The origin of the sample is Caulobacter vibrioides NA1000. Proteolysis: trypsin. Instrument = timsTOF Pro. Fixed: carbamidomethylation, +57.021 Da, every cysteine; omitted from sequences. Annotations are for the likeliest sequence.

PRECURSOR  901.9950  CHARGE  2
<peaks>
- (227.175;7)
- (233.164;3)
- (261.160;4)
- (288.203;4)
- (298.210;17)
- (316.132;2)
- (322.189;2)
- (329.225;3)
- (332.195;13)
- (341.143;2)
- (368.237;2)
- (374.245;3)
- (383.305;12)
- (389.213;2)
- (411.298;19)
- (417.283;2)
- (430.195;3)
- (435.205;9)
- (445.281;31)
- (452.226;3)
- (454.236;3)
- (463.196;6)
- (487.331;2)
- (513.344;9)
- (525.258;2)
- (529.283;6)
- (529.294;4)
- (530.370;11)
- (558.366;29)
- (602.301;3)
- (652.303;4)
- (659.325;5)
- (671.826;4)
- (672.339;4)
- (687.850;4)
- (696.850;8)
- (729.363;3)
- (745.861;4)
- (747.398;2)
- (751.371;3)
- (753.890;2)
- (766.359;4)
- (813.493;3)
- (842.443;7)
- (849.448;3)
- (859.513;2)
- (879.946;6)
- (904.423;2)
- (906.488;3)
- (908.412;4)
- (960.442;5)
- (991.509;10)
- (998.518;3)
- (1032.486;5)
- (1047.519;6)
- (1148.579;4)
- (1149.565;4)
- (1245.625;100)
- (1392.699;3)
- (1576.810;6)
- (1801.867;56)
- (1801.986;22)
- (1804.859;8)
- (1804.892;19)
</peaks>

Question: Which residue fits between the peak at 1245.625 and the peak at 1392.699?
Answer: The separation is 147.074, consistent with phenylalanine (F) at residue mass 147.068.

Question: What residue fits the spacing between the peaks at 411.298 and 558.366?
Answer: It works out to 147.068, which fits phenylalanine (F) (residue mass 147.068).

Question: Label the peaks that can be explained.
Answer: 227.175 [b2]; 233.164 [internal-LF-CO]; 261.160 [internal-LF]; 298.210 [b3]; 332.195 [internal-ALF]; 383.305 [a4]; 411.298 [b4]; 435.205 [y3-NH3]; 445.281 [internal-IALF]; 452.226 [y3]; 530.370 [a5]; 558.366 [b5]; 652.303 [y5]; 687.850 [y13-H2O(2+)]; 696.850 [y13(2+)]; 751.371 [y6]; 813.493 [b8]; 1047.519 [y10]; 1148.579 [y11]; 1245.625 [y12]; 1392.699 [y13]; 1576.810 [y15]

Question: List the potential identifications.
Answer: LIALFPTGPAAVAEYNR
Estimated confidence: high

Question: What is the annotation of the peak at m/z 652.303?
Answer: m/z 652.303 is labelled y5, which refers to the last 5 residues (AEYNR), charge 1+.

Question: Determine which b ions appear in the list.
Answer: b2, b3, b4, b5 and b8.

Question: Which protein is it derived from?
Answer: Tryptophan halogenase (CCNA_02897, A0A0H3CDD3), residues 258 to 274.